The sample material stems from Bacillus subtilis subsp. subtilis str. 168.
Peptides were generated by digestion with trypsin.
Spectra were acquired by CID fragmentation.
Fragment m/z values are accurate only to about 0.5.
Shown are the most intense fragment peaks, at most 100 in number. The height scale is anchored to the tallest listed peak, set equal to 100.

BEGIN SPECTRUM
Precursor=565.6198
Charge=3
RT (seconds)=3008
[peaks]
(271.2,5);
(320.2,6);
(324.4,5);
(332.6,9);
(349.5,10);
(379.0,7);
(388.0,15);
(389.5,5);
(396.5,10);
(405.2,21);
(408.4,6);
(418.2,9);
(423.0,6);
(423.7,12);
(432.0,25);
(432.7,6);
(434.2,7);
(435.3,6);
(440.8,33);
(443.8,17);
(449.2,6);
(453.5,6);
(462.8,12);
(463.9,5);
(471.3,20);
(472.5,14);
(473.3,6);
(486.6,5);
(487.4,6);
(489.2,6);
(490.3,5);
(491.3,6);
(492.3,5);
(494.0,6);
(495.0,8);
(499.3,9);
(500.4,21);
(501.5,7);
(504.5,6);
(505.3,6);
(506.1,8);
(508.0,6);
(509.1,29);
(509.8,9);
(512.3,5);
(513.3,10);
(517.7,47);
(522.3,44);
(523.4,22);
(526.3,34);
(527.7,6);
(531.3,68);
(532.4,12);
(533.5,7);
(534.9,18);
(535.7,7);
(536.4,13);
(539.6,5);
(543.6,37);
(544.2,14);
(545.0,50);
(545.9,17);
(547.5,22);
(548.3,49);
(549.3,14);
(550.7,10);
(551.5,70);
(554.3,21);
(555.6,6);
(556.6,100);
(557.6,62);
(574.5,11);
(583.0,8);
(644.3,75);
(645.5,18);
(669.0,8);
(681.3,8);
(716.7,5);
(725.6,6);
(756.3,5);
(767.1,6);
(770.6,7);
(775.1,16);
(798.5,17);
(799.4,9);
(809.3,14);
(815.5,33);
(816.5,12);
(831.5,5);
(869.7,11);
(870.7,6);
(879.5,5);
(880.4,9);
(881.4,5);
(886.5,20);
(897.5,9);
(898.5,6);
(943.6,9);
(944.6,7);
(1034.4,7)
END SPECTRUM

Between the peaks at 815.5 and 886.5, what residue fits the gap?
Spacing 71.0 -> alanine (A), residue mass 71.0.

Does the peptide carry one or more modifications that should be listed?
Yes, modified as follows: carbamylation on K9.

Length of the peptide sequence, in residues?
Residue count: 15.

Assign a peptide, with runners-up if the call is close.
1. AHDENNQAK(carb)IGDIVK	0.90

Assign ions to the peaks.
405.2 (b7^2) | 408.4 (y7^2) | 440.8 (b8^2) | 443.8 (y8^2) | 508.0 (y9^2) | 513.3 (y5-H2O) | 526.3 (b9^2) | 531.3 (y5) | 532.4 (y5 isotope) | 644.3 (y6) | 645.5 (y6 isotope) | 681.3 (b6) | 775.1 (b14^2) | 809.3 (b7) | 815.5 (y7) | 816.5 (y7 isotope) | 880.4 (b8) | 881.4 (b8 isotope) | 886.5 (y8)

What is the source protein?
Small ribosomal subunit protein uS17 (rpsQ, P12874), residues 48 to 62.

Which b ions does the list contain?
b6, b7, b8, b9 and b14.